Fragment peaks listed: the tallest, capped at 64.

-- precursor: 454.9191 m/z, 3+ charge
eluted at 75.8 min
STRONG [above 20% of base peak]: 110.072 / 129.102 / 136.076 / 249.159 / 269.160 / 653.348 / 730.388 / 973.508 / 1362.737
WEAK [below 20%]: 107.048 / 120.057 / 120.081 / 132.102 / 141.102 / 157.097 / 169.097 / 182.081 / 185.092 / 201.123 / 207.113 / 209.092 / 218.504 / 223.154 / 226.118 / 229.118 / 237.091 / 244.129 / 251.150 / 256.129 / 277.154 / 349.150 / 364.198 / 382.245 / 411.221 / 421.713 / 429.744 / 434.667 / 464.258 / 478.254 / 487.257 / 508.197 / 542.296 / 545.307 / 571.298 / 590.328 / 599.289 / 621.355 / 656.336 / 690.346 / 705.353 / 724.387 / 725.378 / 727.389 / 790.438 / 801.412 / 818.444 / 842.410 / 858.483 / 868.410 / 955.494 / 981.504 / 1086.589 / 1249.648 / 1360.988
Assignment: LYIDKGQYLHI 0.99
Elemental formula: C65H99N15O17
Mass error: +0.8 ppm
Backbone bonds with an ion: 9 of 10
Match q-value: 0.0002
Protein: Hemicentin-1 (HMCN1, Q96RW7)
Protein's organism: Homo sapiens
Neutral mass: 1361.735 Da
Residues the ladder does not order: G6-Q7
Labelled peaks: 110.07 immonium H, 132.10 y1+, 136.08 immonium Y, 201.12 int ID-CO, 229.12 int ID, 244.13 int DK, 249.16 a2+, 251.15 y2-H2O+, 269.16 y2+, 277.15 b2+, 349.15 int GQY, 382.25 y3+, 429.74 y7++, 478.25 y8-H2O++, 487.26 y8++, 545.31 y4+, 656.34 y5-NH3+, 730.39 y6+, 801.41 b7-NH3+, 818.44 b7+, 858.48 y7+, 955.49 y8-H2O+, 973.51 y8+, 981.50 b8+, 1086.59 y9+, 1249.65 y10+, 1362.74 prec+

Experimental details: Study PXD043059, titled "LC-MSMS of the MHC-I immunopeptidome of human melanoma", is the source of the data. Sample: Homo sapiens. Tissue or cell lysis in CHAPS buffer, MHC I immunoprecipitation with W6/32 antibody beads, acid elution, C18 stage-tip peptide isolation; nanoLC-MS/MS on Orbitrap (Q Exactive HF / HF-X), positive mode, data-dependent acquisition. Conditions of this sample: extract: MHC class I immunoprecipitated peptides. Protease digestion: not performed.